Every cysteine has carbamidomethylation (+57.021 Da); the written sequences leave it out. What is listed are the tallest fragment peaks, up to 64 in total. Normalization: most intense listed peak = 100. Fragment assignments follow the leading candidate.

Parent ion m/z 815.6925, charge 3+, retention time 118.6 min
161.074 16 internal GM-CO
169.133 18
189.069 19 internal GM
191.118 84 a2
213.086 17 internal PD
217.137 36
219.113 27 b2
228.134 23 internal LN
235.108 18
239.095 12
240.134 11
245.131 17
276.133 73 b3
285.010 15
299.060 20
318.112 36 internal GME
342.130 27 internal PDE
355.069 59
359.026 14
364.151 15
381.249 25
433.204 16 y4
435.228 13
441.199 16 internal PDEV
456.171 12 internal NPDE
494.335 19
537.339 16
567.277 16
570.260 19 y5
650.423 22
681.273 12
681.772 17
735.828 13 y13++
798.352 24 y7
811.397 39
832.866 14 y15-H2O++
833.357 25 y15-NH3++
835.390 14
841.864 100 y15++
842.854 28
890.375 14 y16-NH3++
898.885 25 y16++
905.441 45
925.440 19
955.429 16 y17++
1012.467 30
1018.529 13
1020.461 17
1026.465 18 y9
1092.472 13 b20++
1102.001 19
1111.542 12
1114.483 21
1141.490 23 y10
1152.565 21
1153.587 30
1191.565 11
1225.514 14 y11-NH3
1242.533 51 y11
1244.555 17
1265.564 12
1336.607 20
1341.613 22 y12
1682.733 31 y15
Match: AFGMELNPDEVTDEVNNHNGDK, 0.99
Modified residues: none; Molecular formula: C101H153N29O40S; Intensity explained: 51%; Backbone bonds with an ion: 14 of 21; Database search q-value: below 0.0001; Protein: Uncharacterized protein aq_1776 (aq_1776, O67652); Protein positions: 101-122; Observed mass: 2444.056 Da; Stretches of unproven order: A1-F2, M4-E5, P8-D9, E14-V15, N19-G20, D21-K22

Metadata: Organism of origin: Aquifex aeolicus. Sample conditions: strain: VF5; material: cells; medium: SME mineral medium with thiosulfate under H2/CO2; time: late exponential phase; extract: total protein extract (5% SDS), S-Trap digestion. The enzyme used for digestion was trypsin. For these measurements the instrument was Q Exactive and fragmentation was done by HCD.